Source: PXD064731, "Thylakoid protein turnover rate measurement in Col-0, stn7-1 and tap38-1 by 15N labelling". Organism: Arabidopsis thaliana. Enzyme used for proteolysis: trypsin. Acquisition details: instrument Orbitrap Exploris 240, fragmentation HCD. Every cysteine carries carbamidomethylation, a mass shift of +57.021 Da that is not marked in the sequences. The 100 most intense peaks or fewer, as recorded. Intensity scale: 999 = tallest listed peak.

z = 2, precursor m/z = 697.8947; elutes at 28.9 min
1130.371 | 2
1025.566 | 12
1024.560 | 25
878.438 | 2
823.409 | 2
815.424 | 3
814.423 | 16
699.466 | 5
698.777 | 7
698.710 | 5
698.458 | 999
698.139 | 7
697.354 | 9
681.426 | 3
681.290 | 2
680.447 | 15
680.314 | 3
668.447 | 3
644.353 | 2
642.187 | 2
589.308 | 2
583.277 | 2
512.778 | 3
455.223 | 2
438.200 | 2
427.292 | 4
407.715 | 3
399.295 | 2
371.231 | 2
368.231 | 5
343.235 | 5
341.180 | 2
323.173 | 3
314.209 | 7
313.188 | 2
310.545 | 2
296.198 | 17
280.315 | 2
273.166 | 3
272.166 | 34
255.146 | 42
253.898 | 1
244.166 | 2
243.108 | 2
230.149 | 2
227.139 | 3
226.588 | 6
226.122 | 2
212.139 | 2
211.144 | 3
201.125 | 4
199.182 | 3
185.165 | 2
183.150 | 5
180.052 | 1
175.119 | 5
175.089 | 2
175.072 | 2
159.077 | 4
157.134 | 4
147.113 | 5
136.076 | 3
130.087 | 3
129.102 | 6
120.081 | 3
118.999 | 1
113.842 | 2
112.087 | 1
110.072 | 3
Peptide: TGLVPLPQHAAYK, 99%
Theoretical neutral mass: 1393.7718 Da
Residues whose order the peaks leave open: T1-G2, L3-V4, P5-L6, P7-Q8, H9-Y12
Peak identities: y1 +K at 147.113, y5 at 589.308, y7 +PQ at 814.423, y7 2+ at 407.715, y9 +PL at 1024.560, b2 +TG at 159.077, b4 +LV at 371.231, y1-H2O at 129.102, y1-NH3 at 130.087, a3 at 244.166, a4 at 343.235, PLPQHA internal at 644.353, H immonium at 110.072, Y immonium at 136.076, y7 M+1 at 815.424, y9 M+1 at 1025.566